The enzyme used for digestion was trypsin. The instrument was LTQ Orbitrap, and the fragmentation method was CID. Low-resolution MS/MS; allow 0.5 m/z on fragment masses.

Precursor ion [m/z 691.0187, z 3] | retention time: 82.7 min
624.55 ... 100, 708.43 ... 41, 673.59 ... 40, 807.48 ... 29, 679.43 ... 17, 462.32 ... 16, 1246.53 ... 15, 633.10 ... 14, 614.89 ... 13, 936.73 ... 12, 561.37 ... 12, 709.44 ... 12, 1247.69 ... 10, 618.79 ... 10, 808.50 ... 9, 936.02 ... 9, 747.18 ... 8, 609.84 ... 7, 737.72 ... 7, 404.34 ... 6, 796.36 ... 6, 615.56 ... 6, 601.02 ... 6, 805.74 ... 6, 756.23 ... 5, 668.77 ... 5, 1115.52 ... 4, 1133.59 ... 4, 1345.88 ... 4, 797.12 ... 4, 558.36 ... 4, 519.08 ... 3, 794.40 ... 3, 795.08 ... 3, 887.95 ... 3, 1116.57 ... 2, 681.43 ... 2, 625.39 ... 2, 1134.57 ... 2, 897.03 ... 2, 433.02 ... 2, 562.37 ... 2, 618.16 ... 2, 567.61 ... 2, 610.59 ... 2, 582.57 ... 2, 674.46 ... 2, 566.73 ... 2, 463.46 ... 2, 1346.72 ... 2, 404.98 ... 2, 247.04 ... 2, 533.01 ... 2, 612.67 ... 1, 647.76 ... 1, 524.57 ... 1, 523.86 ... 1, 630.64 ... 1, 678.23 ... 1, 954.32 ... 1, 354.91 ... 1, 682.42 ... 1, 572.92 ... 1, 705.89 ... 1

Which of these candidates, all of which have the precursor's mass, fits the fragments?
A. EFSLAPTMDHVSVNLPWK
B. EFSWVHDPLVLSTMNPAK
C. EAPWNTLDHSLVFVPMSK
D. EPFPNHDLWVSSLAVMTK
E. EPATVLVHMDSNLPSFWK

C fits best. Ion matches (b and y): 2 for A, 2 for B, 17 for C, 4 for D and 6 for E.

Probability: 99%
Matched peaks: y4 = 462.32 | y5 = 561.37 | y6 = 708.43 | y7 = 807.48 | y7++ = 404.34 | y13++ = 737.72 | y16++ = 936.02 | y16+++ = 624.55 | b11++ = 633.10 | b13++ = 756.23 | b14++ = 805.74 | b6-H2O = 681.43 | b10-H2O = 1133.59 | b11-H2O = 1246.53 | b12-H2O++ = 673.59 | b13-H2O++ = 747.18 | y4 isotope = 463.46 | y5 isotope = 562.37 | b6-H2O isotope = 682.42 | y6 isotope = 709.44 | y7 isotope = 808.50 | b11-H2O isotope = 1247.69